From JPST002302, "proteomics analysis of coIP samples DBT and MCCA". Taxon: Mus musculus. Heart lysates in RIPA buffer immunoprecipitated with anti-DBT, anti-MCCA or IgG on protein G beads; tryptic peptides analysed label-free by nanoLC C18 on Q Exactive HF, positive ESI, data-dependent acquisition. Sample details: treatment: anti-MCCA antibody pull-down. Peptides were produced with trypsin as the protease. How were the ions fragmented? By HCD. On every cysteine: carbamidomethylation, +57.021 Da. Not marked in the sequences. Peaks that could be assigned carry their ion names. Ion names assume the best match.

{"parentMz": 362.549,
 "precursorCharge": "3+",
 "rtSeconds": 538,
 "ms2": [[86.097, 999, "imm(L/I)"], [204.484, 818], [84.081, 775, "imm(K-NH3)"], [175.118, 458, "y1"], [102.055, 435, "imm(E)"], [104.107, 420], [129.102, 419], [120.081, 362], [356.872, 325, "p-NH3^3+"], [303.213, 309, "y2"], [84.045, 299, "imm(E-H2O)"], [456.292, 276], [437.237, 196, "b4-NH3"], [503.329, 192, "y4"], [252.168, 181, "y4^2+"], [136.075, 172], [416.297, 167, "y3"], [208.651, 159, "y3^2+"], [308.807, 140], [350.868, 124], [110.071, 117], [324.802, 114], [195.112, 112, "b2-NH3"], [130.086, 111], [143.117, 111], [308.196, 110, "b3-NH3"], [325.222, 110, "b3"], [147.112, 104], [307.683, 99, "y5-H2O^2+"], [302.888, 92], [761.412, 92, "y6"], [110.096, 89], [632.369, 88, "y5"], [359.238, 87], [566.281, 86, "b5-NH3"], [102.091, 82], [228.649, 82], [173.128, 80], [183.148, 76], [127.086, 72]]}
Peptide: (+26.02)-KGIEESLKR (possible)
Observed mass: 1084.625 Da